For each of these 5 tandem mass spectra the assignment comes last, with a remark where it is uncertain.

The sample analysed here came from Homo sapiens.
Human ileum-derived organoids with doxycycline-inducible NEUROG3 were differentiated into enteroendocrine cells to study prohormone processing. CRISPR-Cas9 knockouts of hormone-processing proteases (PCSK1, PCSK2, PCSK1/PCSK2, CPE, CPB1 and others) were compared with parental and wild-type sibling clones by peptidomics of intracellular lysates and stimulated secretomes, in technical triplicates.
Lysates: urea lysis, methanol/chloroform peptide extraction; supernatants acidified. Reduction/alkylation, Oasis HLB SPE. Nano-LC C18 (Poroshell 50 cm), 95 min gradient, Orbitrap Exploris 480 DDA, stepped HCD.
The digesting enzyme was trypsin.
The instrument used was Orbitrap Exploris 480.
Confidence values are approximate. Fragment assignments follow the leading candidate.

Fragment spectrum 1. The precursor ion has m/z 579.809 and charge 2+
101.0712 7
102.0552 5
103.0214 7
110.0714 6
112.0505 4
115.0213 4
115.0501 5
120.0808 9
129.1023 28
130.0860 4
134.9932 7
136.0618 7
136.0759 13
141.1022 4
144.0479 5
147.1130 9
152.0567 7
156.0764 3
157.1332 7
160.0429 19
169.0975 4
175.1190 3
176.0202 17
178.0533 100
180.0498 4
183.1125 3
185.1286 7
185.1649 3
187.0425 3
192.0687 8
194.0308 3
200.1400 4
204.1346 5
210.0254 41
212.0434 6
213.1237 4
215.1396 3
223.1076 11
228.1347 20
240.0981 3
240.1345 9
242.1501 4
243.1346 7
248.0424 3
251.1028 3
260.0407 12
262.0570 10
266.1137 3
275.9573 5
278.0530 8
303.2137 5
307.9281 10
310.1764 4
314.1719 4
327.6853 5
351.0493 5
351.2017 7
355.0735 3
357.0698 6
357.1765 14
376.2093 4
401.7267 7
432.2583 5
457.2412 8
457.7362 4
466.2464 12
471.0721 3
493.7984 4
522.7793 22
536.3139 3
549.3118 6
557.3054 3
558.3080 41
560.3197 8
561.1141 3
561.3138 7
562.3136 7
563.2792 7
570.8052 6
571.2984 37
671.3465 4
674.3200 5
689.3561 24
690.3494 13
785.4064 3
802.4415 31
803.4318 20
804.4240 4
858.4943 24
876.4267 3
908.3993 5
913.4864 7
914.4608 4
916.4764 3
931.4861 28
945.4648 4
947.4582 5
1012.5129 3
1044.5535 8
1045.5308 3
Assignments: 147.1130 y1 +K, 303.2137 y2 +R, 432.2583 y3 +E, 560.3197 y4 +Q, 689.3561 y5 +E, 802.4415 y6 +L, 401.7267 y6^2+, 931.4861 y7 +E, 466.2464 y7^2+, 115.0501 b1 +(carb)-A, 228.1347 b2 +L, 357.1765 b3 +E, 1012.5129 b8, 129.1023 y1-H2O, 130.0860 y1-NH3, 671.3465 y5-H2O, 785.4064 y6-NH3, 913.4864 y7-H2O, 914.4608 y7-NH3, 457.2412 y7-H2O^2+, 457.7362 y7-NH3^2+, 200.1400 a2, 570.8052 prec-H2O^2+, 571.2984 prec-NH3^2+, 101.0712 Q immonium, 102.0552 E immonium
Rank 1: (carb)-ALELEQERK
Match probability: 80%
Other possibilities: something unlisted, 20%
Precursor neutral mass: 1157.603 Da

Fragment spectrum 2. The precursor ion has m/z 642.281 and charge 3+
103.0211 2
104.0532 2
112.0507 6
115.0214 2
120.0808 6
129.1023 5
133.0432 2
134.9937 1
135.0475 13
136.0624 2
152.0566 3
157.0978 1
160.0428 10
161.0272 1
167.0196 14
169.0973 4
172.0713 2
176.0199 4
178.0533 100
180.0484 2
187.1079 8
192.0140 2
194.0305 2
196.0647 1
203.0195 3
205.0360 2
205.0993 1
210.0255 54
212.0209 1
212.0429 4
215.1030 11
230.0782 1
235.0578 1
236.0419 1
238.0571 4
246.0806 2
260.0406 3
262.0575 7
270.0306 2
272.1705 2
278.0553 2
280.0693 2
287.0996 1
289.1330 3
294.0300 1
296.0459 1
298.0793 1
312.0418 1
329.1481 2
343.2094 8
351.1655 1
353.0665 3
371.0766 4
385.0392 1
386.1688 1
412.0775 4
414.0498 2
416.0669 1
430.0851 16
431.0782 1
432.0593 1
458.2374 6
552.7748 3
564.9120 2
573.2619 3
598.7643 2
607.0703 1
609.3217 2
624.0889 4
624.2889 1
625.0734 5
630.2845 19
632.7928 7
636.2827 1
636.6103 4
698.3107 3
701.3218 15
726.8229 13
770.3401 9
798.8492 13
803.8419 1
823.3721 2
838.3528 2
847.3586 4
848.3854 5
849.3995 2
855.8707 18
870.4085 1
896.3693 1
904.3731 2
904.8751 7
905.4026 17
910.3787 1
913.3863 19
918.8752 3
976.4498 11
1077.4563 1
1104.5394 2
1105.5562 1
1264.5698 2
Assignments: 272.1705 y2 +PR, 343.2094 y3 +A, 458.2374 y4 +D, 573.2619 y5 +D, 630.2845 y6 +G, 701.3218 y7 +A, 351.1655 y7^2+, 848.3854 y8 +F, 905.4026 y9 +G, 976.4498 y10 +A, 1104.5394 y11 +K, 552.7748 y11^2+, 1264.5698 y12 +C(cam), 632.7928 y12^2+, 698.3107 y13^2+ +M, 726.8229 y14^2+ +G, 770.3401 y15^2+ +S, 798.8492 y16^2+ +G, 855.8707 y17^2+ +N, 913.3863 y18^2+ +D, 215.1030 b2 +VD, 329.1481 b3 +N, 386.1688 b4 +G, 1077.4563 b11, 847.3586 y17-NH3^2+, 904.3731 y18-H2O^2+, 904.8751 y18-NH3^2+, 187.1079 a2, 636.2827 prec-H2O^3+, 636.6103 prec-NH3^3+, 287.0996 internal DNG, 104.0532 M immonium, 120.0808 F immonium, 133.0432 C(cam) immonium
Rank 1: VDNGSGMC(cam)KAGFAGDDAPR
Match probability: 99%
Chemical formula: C77H121N25O29S2 | Calculated monoisotopic mass: 1923.8203 Da | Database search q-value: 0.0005 | Precursor neutral mass: 1923.821 Da | Peptide ends: one end was not made by the enzyme | Residues the ladder does not order: P18-R19

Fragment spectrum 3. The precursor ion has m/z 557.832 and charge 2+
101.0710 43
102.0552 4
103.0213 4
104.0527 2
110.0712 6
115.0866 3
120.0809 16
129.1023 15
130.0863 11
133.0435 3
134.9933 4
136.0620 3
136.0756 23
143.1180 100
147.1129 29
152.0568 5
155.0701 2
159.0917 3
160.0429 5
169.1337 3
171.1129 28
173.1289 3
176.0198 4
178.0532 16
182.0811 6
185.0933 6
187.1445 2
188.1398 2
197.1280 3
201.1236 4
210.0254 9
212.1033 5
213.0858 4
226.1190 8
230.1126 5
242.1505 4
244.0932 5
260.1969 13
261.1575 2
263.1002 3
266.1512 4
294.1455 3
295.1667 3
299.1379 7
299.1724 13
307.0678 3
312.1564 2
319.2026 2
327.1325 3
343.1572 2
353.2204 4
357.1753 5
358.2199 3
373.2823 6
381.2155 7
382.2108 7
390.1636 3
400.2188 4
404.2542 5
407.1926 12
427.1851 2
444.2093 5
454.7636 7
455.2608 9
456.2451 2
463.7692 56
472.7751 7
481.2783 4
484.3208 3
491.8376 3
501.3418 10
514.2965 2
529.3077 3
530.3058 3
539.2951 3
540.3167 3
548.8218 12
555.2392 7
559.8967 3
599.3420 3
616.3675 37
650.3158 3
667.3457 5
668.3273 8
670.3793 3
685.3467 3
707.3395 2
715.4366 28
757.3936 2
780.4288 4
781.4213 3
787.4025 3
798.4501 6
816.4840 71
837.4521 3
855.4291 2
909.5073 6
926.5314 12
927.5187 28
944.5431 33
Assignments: 147.1129 y1 +K, 260.1969 y2 +I, 373.2823 y3 +L, 501.3418 y4 +Q, 616.3675 y5 +D, 715.4366 y6 +V, 358.2199 y6^2+, 816.4840 y7 +T, 944.5431 y8 +Q, 472.7751 y8^2+, 171.1129 b2 +GI, 299.1724 b3 +Q, 400.2188 b4 +T, 129.1023 y1-H2O, 130.0863 y1-NH3, 599.3420 y5-NH3, 926.5314 y8-H2O, 927.5187 y8-NH3, 463.7692 y8-H2O^2+, 382.2108 b4-H2O, 481.2783 b5-H2O, 837.4521 b8-H2O, 143.1180 a2, 548.8218 prec-H2O^2+, 173.1289 internal TV-CO, 201.1236 internal TV, 212.1033 internal QT-H2O, 230.1126 internal QT, 242.1505 internal IQ, 244.0932 internal DQ, 357.1753 internal DQL, 444.2093 internal QTVD, 456.2451 internal VDQL, 101.0710 Q immonium
Rank 1: GIQTVDQLIK
Match probability: 99%
Chemical formula: C49H87N13O16 | Calculated monoisotopic mass: 1113.6394 Da | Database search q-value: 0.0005 | Precursor neutral mass: 1113.649 Da | Peptide ends: one end was not made by the enzyme | Residues the ladder does not order: G1-I2

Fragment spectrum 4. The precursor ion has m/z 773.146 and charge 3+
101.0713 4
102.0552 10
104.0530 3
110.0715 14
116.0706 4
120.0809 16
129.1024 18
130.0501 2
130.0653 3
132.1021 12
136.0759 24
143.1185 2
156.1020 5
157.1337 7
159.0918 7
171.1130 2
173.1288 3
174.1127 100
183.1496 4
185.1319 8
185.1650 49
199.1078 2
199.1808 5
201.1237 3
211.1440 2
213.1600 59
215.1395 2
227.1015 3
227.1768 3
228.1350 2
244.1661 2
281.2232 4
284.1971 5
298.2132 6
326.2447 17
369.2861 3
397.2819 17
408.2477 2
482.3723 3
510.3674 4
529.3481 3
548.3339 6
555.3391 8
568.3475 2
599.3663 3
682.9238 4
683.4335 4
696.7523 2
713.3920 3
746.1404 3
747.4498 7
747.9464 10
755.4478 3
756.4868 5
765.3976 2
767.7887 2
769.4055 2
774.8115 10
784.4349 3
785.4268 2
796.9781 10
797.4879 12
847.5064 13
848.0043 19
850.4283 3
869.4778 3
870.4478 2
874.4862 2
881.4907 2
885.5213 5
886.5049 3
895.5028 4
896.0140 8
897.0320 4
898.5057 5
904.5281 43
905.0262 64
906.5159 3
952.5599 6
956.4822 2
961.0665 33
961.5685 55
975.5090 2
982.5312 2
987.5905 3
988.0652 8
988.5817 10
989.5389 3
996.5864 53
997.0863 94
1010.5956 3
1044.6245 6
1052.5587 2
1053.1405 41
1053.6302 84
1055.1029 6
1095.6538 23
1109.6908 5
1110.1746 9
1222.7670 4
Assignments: 529.3481 y4, 756.4868 y6 +NL, 885.5213 y7 +E, 1095.6538 y9 +PL, 548.3339 y9^2+, 682.9238 y11^2+ +RI, 747.4498 y12^2+ +E, 796.9781 y13^2+ +V, 847.5064 y14^2+ +T, 904.5281 y15^2+ +N, 961.0665 y16^2+ +L, 996.5864 y17^2+ +A, 1053.1405 y18^2+ +I, 213.1600 b2 +VL, 326.2447 b3 +I, 397.2819 b4 +A, 510.3674 b5 +L, 555.3391 b10^2+, 1222.7670 b11 +I, 896.0140 y15-NH3^2+, 952.5599 y16-NH3^2+, 987.5905 y17-H2O^2+, 988.0652 y17-NH3^2+, 1044.6245 y18-NH3^2+, 185.1650 a2, 369.2861 a4, 482.3723 a5, 298.2132 internal LIA, 101.0713 Q immonium, 102.0552 E immonium, 747.9464 y12^2+ M+1, 848.0043 y14^2+ M+1, 905.0262 y15^2+ M+1, 961.5685 y16^2+ M+1, 997.0863 y17^2+ M+1
Rank 1: VLIALNTVERIPLENLQIIR
Match probability: 99%
Chemical formula: C105H185N29O29 | Calculated monoisotopic mass: 2316.3893 Da | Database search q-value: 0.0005 | Precursor neutral mass: 2316.416 Da | Peptide ends: one end was not made by the enzyme | Residues the ladder does not order: V1-L2, P12-L13, N15-L16, Q17-R20

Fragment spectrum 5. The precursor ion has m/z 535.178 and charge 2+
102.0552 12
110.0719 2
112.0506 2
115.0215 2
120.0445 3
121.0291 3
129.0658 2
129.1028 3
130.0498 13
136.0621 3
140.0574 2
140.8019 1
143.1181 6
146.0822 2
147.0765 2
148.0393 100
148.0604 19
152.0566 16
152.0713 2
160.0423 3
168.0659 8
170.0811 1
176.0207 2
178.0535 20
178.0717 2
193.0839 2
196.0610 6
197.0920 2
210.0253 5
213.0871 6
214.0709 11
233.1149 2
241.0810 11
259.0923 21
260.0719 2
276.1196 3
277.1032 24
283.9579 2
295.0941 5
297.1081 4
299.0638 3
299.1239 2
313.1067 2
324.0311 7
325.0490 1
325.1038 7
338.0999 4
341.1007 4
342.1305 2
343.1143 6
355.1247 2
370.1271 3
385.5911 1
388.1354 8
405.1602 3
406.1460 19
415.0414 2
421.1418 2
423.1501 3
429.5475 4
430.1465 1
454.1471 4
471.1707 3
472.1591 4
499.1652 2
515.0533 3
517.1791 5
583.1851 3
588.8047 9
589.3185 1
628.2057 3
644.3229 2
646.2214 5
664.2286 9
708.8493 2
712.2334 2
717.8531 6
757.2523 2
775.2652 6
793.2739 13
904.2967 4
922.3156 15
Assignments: 295.0941 y2 +EM(ox), 259.0923 b2 +EE, 388.1354 b3 +E, 517.1791 b4 +E, 646.2214 b5 +E, 775.2652 b6 +E, 904.2967 b7 +E, 241.0810 b2-H2O, 370.1271 b3-H2O, 499.1652 b4-H2O, 628.2057 b5-H2O, 757.2523 b6-H2O, 102.0552 a1
Rank 1: EEEEEEEM(ox)
Match probability: 99%
Chemical formula: C40H60N8O24S | Calculated monoisotopic mass: 1068.3441 Da | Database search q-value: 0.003 | Precursor neutral mass: 1068.341 Da | Peptide ends: one end was not made by the enzyme | Residues the ladder does not order: none